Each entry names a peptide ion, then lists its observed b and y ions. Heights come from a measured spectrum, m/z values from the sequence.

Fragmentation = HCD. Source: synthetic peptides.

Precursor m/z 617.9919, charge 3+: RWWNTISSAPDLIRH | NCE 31
  {156.077, 1100} <y1>
  {269.677, 100} <y4^2>
  {312.178, 400} <y2>
  {322.159, 300} <b4^2>
  {343.188, 200} <b2>
  {372.682, 1899} <b5^2>
  {375.716, 6099} <y6^2>
  {411.235, 700} <y7^2>
  {425.262, 600} <y3>
  {429.224, 900} <b6^2>
  {472.741, 1000} <b7^2>
  {529.267, 600} <b3>
  {538.346, 1600} <y4>
  {643.310, 1600} <b4>
  {653.373, 1400} <y5>
  {744.358, 5801} <b5>
  {750.426, 10000} <y6>
  {821.463, 900} <y7>
  {848.950, 400} <b14^2>
  {857.442, 1300} <b6>
  {908.495, 1400} <y8>
  {944.474, 600} <b7>
  {995.527, 3501} <y9>
  {1031.506, 800} <b8>
  {1102.543, 1400} <b9>
  {1108.611, 200} <y10>
  {1314.623, 100} <b11>

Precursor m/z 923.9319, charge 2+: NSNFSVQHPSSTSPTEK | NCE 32
  {202.082, 3701} <b2>
  {276.155, 800} <y2>
  {316.125, 1200} <b3>
  {463.194, 1899} <b4>
  {474.256, 4099} <y4>
  {550.226, 900} <b5>
  {561.288, 1200} <y5>
  {749.368, 1300} <y7>
  {866.910, 1100} <y16^2>
  {914.411, 2000} <b8>
  {933.452, 10000} <y9>
  {1070.511, 2600} <y10>
  {1297.638, 1200} <y12>
  {1384.670, 2700} <y13>

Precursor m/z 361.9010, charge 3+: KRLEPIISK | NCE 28
  {147.113, 4099} <y1>
  {174.118, 300} <y3^2>
  {199.647, 100} <b3^2>
  {234.145, 10000} <y2>
  {264.169, 1200} <b4^2>
  {279.186, 4099} <y5^2>
  {285.203, 400} <b2>
  {312.695, 4399} <b5^2>
  {347.229, 8799} <y3>
  {369.237, 1801} <b6^2>
  {398.287, 300} <b3>
  {425.779, 300} <b7^2>
  {460.313, 1899} <y4>
  {469.295, 200} <b8^2>
  {478.300, 600} <y8^2>
  {527.330, 2200} <b4>
  {557.366, 2100} <y5>
  {624.383, 500} <b5>
  {737.467, 1200} <b6>

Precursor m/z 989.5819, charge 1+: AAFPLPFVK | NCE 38
  {143.081, 500} <b2>
  {147.113, 1801} <y1>
  {246.181, 5498} <y2>
  {290.150, 3000} <b3>
  {387.203, 2500} <b4>
  {393.250, 2200} <y3>
  {490.302, 10000} <y4>
  {500.287, 200} <b5>
  {597.340, 200} <b6>
  {603.386, 500} <y5>
  {700.439, 900} <y6>
  {847.508, 200} <y7>

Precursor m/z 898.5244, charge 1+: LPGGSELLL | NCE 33
  {211.144, 1000} <b2>
  {245.186, 400} <y2>
  {268.166, 300} <b3>
  {325.187, 700} <b4>
  {412.219, 900} <b5>
  {541.262, 10000} <b6>
  {654.346, 7998} <b7>
  {767.430, 2300} <b8>
  {785.440, 3201} <y8>